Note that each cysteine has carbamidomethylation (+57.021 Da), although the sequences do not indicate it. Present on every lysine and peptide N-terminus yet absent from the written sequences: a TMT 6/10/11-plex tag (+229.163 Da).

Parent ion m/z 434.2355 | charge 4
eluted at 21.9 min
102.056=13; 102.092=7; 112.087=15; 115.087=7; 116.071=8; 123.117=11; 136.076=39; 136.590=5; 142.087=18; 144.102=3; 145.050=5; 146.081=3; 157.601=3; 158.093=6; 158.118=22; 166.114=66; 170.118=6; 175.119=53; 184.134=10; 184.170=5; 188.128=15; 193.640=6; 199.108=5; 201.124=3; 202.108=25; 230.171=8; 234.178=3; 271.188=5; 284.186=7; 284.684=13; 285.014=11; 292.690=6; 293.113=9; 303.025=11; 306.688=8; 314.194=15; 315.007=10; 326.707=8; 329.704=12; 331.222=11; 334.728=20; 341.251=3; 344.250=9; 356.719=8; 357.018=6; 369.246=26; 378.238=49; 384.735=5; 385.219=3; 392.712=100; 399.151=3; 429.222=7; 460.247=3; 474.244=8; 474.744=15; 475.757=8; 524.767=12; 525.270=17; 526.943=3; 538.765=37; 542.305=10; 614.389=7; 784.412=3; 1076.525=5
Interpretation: RPEGDYEVLDRR, 99%
PTMs: only the fixed ones
Molecular formula: C71[13C]4H121N22[15N]O24
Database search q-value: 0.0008
Protein match: Golgb1 protein (Golgb1, B2RWW2)
Position in protein: 594-605
Species: Mus musculus
Precursor neutral mass: 1732.913 Da
Order not shown by the fragments: P2-E3, G4-D5, V8-D10
Peak assignments: 175.12: y1, 331.22: y2, 166.11: y2++, 329.70: y5++, 475.76: y7++, 193.64: b1++, 306.69: b3++, 784.41: b5, 392.71: b5++, 474.24: b6++, 1076.53: b7, 538.77: b7++, 158.09: y1-NH3, 314.19: y2-NH3, 157.60: y2-NH3++, 429.22: y3-NH3, 542.31: y4-NH3, 385.22: y6-H2O++, 293.11: internal YE, 399.15: internal PEGD, 102.06: immonium E, 112.09: immonium R-NH3, 136.08: immonium Y, 230.17: intact tag

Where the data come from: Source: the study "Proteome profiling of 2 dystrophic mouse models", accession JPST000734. Sample: Mus musculus. Recorded for this sample: strain: C57BL/6 background; material: tibialis anterior muscle; health: mixed: healthy and Duchenne muscular dystrophy models; time: 80 weeks of age; multiplexed genotypes: wild type, mdx, mdx52 (3 mice each); fraction: IEF fraction 66. Proteins were cut into peptides with trypsin. Instrument and fragmentation method: Q Exactive, HCD.